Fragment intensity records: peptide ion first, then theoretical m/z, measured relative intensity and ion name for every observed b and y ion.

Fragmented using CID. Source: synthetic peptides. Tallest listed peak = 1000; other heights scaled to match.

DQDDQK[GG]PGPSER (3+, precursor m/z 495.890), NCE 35
<peaks>
175.119 ... 161 = y1
244.093 ... 179 = b2
321.664 ... 732 = y6++
359.120 ... 125 = b3
391.194 ... 250 = y3
422.675 ... 464 = b6++
442.733 ... 250 = y7++
471.202 ... 161 = b7++
474.147 ... 161 = b4
488.246 ... 161 = y4
506.762 ... 54 = y8++
545.268 ... 125 = y5
548.239 ... 54 = b9++
564.276 ... 143 = y9++
602.205 ... 143 = b5
621.789 ... 839 = y10++
642.321 ... 1000 = y6
656.276 ... 18 = b11++
685.818 ... 232 = y11++
844.343 ... 196 = b6
</peaks>

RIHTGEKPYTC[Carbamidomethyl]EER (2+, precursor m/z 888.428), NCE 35
<peaks>
304.162 ... 300 = y2
407.251 ... 50 = b3
411.733 ... 30 = b7++
477.703 ... 20 = y7++
508.299 ... 70 = b4
541.750 ... 40 = y8++
565.320 ... 120 = b5
593.235 ... 20 = y4
685.306 ... 40 = y11++
694.363 ... 1000 = b6
736.851 ... 40 = b12++
753.836 ... 40 = y12++
801.372 ... 210 = b13++
810.378 ... 190 = y13++
822.458 ... 520 = b7
857.346 ... 280 = y6
919.511 ... 10 = b8
954.399 ... 490 = y7
1082.574 ... 970 = b9
1183.622 ... 30 = b10
1211.536 ... 30 = y9
1268.558 ... 160 = y10
1343.652 ... 20 = b11
1369.605 ... 290 = y11
1472.695 ... 600 = b12
1506.664 ... 160 = y12
1601.738 ... 410 = b13
1619.748 ... 240 = y13
</peaks>

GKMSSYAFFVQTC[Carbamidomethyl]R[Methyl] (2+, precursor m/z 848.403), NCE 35
<peaks>
317.164 ... 50 = b3
349.165 ... 40 = y2
404.196 ... 60 = b4
436.702 ... 20 = b8++
450.213 ... 110 = y3
491.228 ... 50 = b5
521.761 ... 20 = y8++
578.271 ... 420 = y4
603.292 ... 40 = y9++
623.800 ... 10 = b11++
646.808 ... 30 = y10++
654.292 ... 170 = b6
674.324 ... 20 = b12++
677.340 ... 490 = y5
690.324 ... 20 = y11++
725.329 ... 330 = b7
755.844 ... 40 = y12++
819.892 ... 90 = y13++
824.408 ... 890 = y6
872.397 ... 330 = b8
971.477 ... 1000 = y7
1019.466 ... 320 = b9
1042.514 ... 890 = y8
1118.534 ... 340 = b10
1205.577 ... 510 = y9
1246.593 ... 160 = b11
1292.609 ... 240 = y10
1347.640 ... 40 = b12
1379.641 ... 360 = y11
1507.671 ... 20 = b13
1510.682 ... 220 = y12
</peaks>

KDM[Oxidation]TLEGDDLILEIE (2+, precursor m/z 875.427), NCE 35
<peaks>
261.145 ... 70 = y2
390.187 ... 40 = y3
391.165 ... 20 = b3
492.212 ... 20 = b4
503.271 ... 120 = y4
567.753 ... 10 = b10++
605.296 ... 160 = b5
616.355 ... 50 = y5
624.295 ... 50 = b11++
680.837 ... 120 = b12++
729.439 ... 40 = y6
734.339 ... 170 = b6
745.358 ... 1000 = b13++
791.360 ... 30 = b7
801.900 ... 690 = b14++
844.466 ... 60 = y7
906.387 ... 50 = b8
1016.515 ... 50 = y9
1021.414 ... 40 = b9
1134.498 ... 110 = b10
1145.557 ... 90 = y10
1247.582 ... 500 = b11
1258.641 ... 20 = y11
1359.689 ... 10 = y12
1360.667 ... 260 = b12
1489.709 ... 290 = b13
</peaks>

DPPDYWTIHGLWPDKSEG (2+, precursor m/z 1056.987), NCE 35
<peaks>
632.289 ... 50 = y6
818.368 ... 40 = y7
844.907 ... 20 = y14++
950.947 ... 40 = y16++
954.949 ... 10 = b16++
988.473 ... 40 = y9
999.473 ... 1000 = y17++
1019.471 ... 20 = b17++
1125.532 ... 40 = y10
1295.605 ... 20 = b11
1339.664 ... 20 = y12
1481.685 ... 50 = b12
</peaks>

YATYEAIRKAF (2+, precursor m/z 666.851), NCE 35
<peaks>
235.108 ... 100 = b2
237.123 ... 60 = y2
317.705 ... 70 = y5++
336.155 ... 100 = b3
353.224 ... 20 = y6++
365.218 ... 100 = y3
417.745 ... 30 = y7++
484.745 ... 50 = b8++
499.219 ... 160 = b4
521.319 ... 190 = y4
548.793 ... 90 = b9++
549.801 ... 770 = y9++
584.311 ... 1000 = b10++
585.319 ... 320 = y10++
628.261 ... 140 = b5
634.404 ... 350 = y5
699.298 ... 60 = b6
705.441 ... 290 = y6
812.383 ... 30 = b7
834.483 ... 320 = y7
968.484 ... 190 = b8
997.547 ... 260 = y8
1096.579 ... 80 = b9
1098.594 ... 160 = y9
</peaks>

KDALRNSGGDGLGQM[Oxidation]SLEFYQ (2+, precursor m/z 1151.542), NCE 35
<peaks>
457.208 ... 17 = y3
584.352 ... 34 = b5
586.251 ... 17 = y4
685.345 ... 17 = b14++
698.394 ... 34 = b6
699.335 ... 34 = y5
785.426 ... 51 = b7
786.367 ... 34 = y6
842.448 ... 51 = b8
858.920 ... 68 = b17++
899.469 ... 34 = b9
923.442 ... 153 = b18++
933.402 ... 34 = y7
937.921 ... 17 = y17++
996.976 ... 153 = b19++
1014.496 ... 1000 = b10
1029.981 ... 51 = y19++
1061.461 ... 51 = y8
1071.518 ... 51 = b11
1078.507 ... 661 = b20++
1087.495 ... 51 = y20++
1118.482 ... 51 = y9
1184.602 ... 186 = b12
1241.623 ... 68 = b13
1288.588 ... 305 = y11
1369.682 ... 119 = b14
1516.717 ... 68 = b15
1517.658 ... 68 = y14
1603.749 ... 34 = b16
1604.690 ... 17 = y15
1716.833 ... 51 = b17
1718.733 ... 34 = y16
1845.876 ... 34 = b18
</peaks>

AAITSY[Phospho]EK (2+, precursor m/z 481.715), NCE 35
<peaks>
143.081 ... 30 = b2
256.166 ... 180 = b3
276.155 ... 20 = y2
357.213 ... 170 = b4
410.678 ... 710 = y6++
444.245 ... 30 = b5
446.197 ... 30 = y7++
519.185 ... 120 = y3
606.217 ... 350 = y4
707.265 ... 1000 = y5
816.318 ... 10 = b7
820.349 ... 310 = y6
891.386 ... 10 = y7
</peaks>

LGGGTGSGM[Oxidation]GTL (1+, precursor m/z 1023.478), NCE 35
<peaks>
437.206 ... 19 = y4
443.225 ... 57 = b6
494.228 ... 302 = y5
530.257 ... 76 = b7
581.260 ... 226 = y6
587.278 ... 38 = b8
638.281 ... 453 = y7
734.314 ... 151 = b9
739.329 ... 302 = y8
791.335 ... 57 = b10
796.351 ... 340 = y9
853.372 ... 1000 = y10
892.383 ... 623 = b11
910.393 ... 283 = y11
</peaks>

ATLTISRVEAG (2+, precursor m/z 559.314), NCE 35
<peaks>
173.092 ... 30 = b2
276.119 ... 80 = y3
286.176 ... 50 = b3
372.224 ... 10 = b7++
375.187 ... 80 = y4
387.224 ... 130 = b4
421.758 ... 50 = b8++
473.272 ... 230 = y9++
486.280 ... 470 = b9++
500.308 ... 160 = b5
521.798 ... 1000 = b10++
523.796 ... 20 = y10++
531.289 ... 170 = y5
587.340 ... 50 = b6
618.321 ... 560 = y6
731.405 ... 230 = y7
743.441 ... 180 = b7
832.452 ... 240 = y8
842.509 ... 340 = b8
945.536 ... 90 = y9
971.552 ... 520 = b9
</peaks>

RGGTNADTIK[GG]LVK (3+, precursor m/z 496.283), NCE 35
<peaks>
147.113 ... 110 = y1
214.130 ... 10 = b2
243.625 ... 20 = b5++
246.181 ... 280 = y2
271.151 ... 20 = b3
279.143 ... 130 = b6++
301.205 ... 40 = y4++
336.657 ... 80 = b7++
357.747 ... 130 = y5++
359.265 ... 300 = y3
372.199 ... 70 = b4
387.180 ... 320 = b8++
408.271 ... 270 = y6++
443.723 ... 50 = b9++
465.785 ... 250 = y7++
486.242 ... 470 = b5
557.279 ... 370 = b6
558.325 ... 100 = y9++
564.791 ... 110 = b10++
601.403 ... 980 = y4
621.333 ... 300 = b11++
637.359 ... 20 = y11++
670.868 ... 1000 = b12++
672.306 ... 420 = b7
714.487 ... 350 = y5
773.354 ... 290 = b8
815.535 ... 280 = y6
886.438 ... 580 = b9
930.562 ... 120 = y7
</peaks>

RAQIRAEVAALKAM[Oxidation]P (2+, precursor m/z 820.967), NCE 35
<peaks>
462.238 ... 29 = y4
533.809 ... 88 = b10++
590.352 ... 59 = b11++
625.389 ... 88 = b5
646.359 ... 147 = y6
654.399 ... 265 = b12++
689.917 ... 412 = b13++
696.426 ... 59 = b6
707.398 ... 59 = y13++
717.396 ... 88 = y7
742.916 ... 88 = y14++
763.435 ... 1000 = b14++
1016.544 ... 29 = y10
1066.612 ... 29 = b10
1179.696 ... 59 = b11
</peaks>